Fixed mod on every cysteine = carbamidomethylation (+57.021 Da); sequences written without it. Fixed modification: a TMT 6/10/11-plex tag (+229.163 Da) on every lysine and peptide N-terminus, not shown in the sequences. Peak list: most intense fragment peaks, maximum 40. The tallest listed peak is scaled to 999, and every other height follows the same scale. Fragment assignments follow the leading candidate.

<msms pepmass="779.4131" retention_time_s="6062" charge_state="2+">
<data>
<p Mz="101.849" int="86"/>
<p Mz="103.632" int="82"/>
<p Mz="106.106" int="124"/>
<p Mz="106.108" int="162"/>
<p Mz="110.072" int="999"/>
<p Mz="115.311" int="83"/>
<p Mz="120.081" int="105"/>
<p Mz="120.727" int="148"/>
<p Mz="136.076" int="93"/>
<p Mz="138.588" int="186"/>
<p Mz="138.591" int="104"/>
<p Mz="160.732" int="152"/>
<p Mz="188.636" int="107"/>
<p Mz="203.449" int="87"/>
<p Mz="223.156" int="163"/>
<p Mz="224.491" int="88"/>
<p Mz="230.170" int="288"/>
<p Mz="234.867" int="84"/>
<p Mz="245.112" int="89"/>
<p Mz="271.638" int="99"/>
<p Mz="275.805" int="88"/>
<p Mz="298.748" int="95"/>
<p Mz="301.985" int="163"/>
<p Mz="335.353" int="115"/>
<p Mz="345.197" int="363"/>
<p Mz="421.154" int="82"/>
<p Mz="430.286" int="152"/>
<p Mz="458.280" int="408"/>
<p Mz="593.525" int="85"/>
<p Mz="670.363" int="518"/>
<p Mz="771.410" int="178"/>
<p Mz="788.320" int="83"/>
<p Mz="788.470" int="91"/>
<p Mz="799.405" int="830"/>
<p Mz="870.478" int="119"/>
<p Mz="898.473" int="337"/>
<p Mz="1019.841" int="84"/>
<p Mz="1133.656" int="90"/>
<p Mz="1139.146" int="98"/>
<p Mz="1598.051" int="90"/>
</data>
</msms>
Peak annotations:
m/z 345.197: b1 +D
m/z 458.280: b2 +L
m/z 670.363: b4 +PD
m/z 799.405: b5 +E
m/z 898.473: b6 +V
m/z 430.286: a2
m/z 771.410: a5
m/z 870.478: a6
m/z 110.072: imm(H)
m/z 120.081: imm(F)
m/z 230.170: tag ion
Top hit: DLPDEVIHLMF
Confidence: 98%
Elemental formula: C69[13C]4H113N14[15N]O20S
Monoisotopic mass: 1556.8112 Da
Mass error: +0.3 ppm
Matched intensity: 58%
Cleavages seen: 5 of 10
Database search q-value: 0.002
Peptide ends: one end was not made by the enzyme
Order not shown by the fragments: P3-D4, I7-F11

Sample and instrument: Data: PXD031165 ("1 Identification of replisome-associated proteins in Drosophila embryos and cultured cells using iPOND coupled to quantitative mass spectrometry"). This sample is of Drosophila melanogaster origin. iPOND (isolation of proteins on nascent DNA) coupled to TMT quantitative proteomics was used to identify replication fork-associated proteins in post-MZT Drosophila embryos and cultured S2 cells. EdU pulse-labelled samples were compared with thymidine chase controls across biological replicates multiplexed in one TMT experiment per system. Conditions of this sample: material: whole embryos; time: 3-5 h after egg laying (post-MZT); extract: iPOND streptavidin pull-down of EdU-labelled nascent chromatin; multiplexed conditions: EdU pulse and thymidine chase replicates. For digestion, trypsin was used. The experiment used HCD for fragmentation.